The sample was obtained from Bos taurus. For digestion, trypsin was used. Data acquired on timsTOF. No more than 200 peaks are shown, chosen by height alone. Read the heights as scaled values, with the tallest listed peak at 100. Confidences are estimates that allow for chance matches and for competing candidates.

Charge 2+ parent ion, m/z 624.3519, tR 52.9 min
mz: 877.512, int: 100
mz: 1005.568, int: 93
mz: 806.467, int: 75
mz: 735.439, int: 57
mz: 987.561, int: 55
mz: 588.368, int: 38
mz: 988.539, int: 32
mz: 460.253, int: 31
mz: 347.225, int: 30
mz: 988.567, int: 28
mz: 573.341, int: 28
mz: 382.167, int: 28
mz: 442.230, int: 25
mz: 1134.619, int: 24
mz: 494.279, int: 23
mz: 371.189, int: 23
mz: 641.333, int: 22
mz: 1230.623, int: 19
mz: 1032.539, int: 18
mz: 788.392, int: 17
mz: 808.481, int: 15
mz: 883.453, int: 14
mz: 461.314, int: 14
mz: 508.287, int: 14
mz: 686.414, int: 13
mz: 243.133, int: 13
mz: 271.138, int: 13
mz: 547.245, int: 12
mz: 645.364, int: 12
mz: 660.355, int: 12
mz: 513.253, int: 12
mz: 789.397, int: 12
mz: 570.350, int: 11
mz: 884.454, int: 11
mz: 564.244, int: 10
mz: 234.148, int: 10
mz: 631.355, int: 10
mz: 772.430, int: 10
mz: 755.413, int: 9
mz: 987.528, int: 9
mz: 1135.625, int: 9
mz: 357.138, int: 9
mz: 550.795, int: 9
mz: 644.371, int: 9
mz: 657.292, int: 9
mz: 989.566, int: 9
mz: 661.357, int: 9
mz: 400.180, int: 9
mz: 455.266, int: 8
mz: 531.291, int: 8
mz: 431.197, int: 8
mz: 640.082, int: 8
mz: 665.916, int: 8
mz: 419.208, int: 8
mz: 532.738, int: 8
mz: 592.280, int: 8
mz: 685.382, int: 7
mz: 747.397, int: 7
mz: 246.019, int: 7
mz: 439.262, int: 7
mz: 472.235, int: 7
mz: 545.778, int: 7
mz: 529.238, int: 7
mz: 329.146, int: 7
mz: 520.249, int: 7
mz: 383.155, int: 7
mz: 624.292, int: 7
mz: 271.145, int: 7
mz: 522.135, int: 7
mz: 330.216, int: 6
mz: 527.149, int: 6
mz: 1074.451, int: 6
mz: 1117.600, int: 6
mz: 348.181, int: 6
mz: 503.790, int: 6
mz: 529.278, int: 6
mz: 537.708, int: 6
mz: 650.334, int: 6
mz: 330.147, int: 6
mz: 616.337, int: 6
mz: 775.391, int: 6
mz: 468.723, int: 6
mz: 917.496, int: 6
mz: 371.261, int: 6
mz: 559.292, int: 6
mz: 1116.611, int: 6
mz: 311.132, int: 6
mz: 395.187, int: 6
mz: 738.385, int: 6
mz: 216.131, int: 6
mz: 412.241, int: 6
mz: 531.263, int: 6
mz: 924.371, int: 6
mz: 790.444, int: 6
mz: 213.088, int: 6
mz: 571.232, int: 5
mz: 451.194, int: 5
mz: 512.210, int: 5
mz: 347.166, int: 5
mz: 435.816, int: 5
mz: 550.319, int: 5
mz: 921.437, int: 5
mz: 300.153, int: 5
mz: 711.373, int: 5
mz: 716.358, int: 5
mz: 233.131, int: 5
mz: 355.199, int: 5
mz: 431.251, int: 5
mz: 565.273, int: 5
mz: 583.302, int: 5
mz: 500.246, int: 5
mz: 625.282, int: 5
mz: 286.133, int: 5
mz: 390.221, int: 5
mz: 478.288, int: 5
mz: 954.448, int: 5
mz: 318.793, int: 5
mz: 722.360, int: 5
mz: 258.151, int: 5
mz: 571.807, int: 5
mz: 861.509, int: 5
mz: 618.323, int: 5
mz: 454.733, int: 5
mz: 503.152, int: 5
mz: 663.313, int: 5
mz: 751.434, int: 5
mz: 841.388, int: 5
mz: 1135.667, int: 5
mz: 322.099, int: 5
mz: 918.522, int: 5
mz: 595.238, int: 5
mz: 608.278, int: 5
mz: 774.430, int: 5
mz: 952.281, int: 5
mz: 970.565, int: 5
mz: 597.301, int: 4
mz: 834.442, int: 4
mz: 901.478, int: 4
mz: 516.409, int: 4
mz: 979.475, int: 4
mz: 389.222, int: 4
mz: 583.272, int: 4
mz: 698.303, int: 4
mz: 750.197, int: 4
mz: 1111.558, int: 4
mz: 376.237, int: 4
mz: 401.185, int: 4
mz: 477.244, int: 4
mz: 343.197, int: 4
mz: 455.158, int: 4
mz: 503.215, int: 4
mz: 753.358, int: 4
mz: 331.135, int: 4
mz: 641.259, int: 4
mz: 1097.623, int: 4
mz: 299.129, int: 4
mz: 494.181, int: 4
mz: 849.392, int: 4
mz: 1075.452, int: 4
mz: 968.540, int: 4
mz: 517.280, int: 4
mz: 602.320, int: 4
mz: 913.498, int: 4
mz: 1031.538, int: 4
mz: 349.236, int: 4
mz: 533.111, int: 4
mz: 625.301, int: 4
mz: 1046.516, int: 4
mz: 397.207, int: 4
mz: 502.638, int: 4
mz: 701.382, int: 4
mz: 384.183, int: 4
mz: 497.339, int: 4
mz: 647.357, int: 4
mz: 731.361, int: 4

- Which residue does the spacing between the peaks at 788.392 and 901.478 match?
  Observed 113.086, residue mass 113.084, matched to leucine or isoleucine (L/I).

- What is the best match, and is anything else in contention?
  {"IEQAAFQIISK": "99%"}

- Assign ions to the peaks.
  {"216.131": "y2-H2O", "234.148": "y2", "243.133": "b2", "271.138": "internal QAA", "311.132": "internal EQA-H2O", "329.146": "internal EQA", "343.197": "a3", "347.225": "y3", "371.189": "b3", "400.180": "internal EQAA", "401.185": "internal EQAA+i", "439.262": "y8²⁺", "442.230": "b4", "460.253": "internal AFQI", "494.279": "y9-H2O²⁺", "559.292": "y10-NH3²⁺", "570.350": "y5-H2O", "588.368": "y5", "735.439": "y6", "788.392": "b7", "789.397": "b7+i", "806.467": "y7", "877.512": "y8", "883.453": "b8-H2O", "884.454": "b8-H2O+i", "901.478": "b8", "987.561": "y9-H2O", "988.539": "y9-NH3", "988.567": "y9-H2O+i", "989.566": "y9-H2O+2i", "1005.568": "y9", "1116.611": "y10-H2O", "1117.600": "y10-NH3", "1134.619": "y10", "1135.625": "y10+i"}

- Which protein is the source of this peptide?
  A-kinase anchoring protein 1 (AKAP1, E1BMU6), residues 280 to 290.

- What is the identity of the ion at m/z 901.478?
  What appears at m/z 901.478 is b8, namely the first 8 residues (IEQAAFQI), charge 1+.

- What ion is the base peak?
  m/z 877.512 is assigned as y8, that is, the last 8 residues (AAFQIISK), charge 1+.